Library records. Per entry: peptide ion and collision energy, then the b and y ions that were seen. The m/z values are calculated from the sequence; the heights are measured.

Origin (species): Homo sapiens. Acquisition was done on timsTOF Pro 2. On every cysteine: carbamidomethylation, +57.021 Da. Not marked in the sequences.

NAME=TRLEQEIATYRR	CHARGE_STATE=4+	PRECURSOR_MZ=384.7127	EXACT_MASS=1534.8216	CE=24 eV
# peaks
333.688/66 (y5^2)
371.240/61 (b3)
390.230/93 (y6^2)
454.751/100 (y7^2)
500.283/77 (b4)
518.780/61 (y8^2)
595.331/31 (y4)
628.341/55 (b5)
666.368/47 (y5)
757.384/51 (b6)

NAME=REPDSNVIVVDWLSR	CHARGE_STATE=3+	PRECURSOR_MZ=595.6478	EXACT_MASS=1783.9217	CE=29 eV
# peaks
262.151/27 (y2)
286.151/44 (b2)
383.204/50 (b3)
399.691/44 (b7^2)
456.233/56 (b8^2)
498.231/19 (b4)
561.314/33 (y4)
644.356/63 (y11^2)
676.341/79 (y5)
699.306/92 (b6)
775.410/47 (y6)
798.374/67 (b7)
874.478/41 (y7)
911.458/100 (b8)
987.562/43 (y8)
1010.527/34 (b9)
1224.622/54 (b11)

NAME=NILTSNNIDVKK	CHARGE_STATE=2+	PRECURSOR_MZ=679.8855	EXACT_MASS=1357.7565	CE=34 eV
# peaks
275.208/32 (y2)
341.218/36 (b3)
374.276/20 (y3)
442.266/26 (b4)
489.303/45 (y4)
602.387/16 (y5)
643.341/37 (b6)
716.430/6 (y6)
757.384/12 (b7)
830.473/39 (y7)
870.468/22 (b8)
917.505/29 (y8)
985.495/12 (b9)
1018.553/100 (y9)
1084.563/12 (b10)
1131.637/34 (y10)